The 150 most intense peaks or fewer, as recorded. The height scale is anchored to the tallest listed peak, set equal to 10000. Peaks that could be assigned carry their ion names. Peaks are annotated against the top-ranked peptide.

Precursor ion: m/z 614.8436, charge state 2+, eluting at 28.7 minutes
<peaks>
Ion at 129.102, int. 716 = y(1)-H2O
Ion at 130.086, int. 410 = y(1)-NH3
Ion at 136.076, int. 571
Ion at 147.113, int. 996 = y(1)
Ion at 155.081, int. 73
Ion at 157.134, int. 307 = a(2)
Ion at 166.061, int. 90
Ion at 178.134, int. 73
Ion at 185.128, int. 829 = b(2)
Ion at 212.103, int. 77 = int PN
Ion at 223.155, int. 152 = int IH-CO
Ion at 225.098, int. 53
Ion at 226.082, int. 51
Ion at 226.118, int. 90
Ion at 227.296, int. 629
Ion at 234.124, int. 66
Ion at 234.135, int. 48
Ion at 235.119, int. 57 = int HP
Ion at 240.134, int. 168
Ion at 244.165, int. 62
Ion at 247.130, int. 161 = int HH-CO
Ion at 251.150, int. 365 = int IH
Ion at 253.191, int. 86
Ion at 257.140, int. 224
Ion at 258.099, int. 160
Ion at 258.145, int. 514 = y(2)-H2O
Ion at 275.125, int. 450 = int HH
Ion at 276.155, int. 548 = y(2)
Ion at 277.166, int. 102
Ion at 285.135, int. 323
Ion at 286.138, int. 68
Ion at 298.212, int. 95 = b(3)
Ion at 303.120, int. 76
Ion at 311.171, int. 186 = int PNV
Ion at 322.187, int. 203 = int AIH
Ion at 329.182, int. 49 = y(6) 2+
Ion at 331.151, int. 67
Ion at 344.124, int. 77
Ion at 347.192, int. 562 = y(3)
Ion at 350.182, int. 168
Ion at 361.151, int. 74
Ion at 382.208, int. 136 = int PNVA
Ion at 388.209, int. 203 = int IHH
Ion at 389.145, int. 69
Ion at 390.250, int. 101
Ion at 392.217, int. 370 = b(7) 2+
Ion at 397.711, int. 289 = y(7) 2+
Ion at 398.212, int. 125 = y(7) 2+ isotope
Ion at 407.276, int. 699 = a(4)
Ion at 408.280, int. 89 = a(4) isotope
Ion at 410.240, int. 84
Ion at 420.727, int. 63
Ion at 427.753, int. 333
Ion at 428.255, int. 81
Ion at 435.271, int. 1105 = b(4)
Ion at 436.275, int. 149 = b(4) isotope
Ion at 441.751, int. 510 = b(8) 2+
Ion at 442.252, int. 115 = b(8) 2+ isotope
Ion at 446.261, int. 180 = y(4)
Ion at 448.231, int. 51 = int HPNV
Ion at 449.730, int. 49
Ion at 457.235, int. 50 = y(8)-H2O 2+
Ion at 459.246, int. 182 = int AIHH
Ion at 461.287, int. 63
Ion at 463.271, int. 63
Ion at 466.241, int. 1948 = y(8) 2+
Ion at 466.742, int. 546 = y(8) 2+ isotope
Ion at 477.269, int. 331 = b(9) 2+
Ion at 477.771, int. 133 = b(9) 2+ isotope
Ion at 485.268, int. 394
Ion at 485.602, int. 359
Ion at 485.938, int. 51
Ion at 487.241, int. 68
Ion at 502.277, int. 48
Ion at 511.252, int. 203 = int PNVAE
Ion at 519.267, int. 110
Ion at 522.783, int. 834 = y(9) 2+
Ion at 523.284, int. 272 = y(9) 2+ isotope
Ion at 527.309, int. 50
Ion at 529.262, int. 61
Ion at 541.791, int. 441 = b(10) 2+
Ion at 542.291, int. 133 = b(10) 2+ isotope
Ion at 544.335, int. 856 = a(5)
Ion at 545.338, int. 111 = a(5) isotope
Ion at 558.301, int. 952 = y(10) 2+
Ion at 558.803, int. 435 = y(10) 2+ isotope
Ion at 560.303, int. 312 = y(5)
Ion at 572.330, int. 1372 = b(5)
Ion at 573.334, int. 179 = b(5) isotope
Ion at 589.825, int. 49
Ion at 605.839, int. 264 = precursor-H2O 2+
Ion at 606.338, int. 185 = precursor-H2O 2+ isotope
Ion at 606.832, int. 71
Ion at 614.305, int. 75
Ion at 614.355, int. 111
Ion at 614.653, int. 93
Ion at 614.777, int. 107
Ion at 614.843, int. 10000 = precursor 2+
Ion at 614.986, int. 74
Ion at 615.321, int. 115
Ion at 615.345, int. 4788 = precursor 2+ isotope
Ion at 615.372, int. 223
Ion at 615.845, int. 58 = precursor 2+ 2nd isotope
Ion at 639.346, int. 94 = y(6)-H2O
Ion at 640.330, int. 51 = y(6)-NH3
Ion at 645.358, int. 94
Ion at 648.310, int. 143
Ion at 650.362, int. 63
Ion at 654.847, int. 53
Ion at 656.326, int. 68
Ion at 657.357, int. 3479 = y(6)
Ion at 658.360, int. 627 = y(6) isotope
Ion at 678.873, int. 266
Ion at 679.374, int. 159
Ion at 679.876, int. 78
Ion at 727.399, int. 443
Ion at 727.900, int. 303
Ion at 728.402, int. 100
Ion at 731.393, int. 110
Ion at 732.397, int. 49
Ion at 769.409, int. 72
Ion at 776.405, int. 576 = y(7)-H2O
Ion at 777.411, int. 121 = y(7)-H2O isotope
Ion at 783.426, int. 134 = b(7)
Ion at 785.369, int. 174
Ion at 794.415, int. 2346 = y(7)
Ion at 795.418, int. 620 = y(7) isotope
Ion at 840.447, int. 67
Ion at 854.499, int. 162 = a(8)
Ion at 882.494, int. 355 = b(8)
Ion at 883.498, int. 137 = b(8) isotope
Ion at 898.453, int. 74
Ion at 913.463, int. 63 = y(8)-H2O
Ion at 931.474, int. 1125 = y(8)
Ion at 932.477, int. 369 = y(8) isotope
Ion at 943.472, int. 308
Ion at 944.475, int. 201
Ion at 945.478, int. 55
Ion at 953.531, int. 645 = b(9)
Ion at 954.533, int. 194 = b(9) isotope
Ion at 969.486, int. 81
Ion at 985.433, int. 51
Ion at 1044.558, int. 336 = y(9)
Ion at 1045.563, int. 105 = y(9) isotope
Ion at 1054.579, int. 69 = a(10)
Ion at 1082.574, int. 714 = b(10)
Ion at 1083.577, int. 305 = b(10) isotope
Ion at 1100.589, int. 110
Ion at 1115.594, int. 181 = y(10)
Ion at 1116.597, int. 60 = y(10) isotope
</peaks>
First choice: IAIHHPNVAEK (0.99)
Chemical formula: C55H89N17O15; Monoisotopic mass: 1227.6724 Da; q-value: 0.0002; From protein: Protease 1 (P15636); Position in protein: 350-360; Species: Achromobacter lyticus; Residues the ladder does not order: none

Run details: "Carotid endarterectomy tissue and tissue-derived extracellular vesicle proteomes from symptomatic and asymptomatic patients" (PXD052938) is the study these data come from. organism=Homo sapiens. Carotid endarterectomy specimens from symptomatic and asymptomatic patients were dissected into the maximally diseased plaque zone and adjacent marginal zones. Extracellular vesicles were isolated from each region and profiled by label-free proteomics alongside a subset of intact tissues. The aim is to see how the plaque vesicle proteome differs by symptom status and tissue region. Protease used: trypsin. Instrument: Orbitrap Exploris 480 (fragmentation by HCD).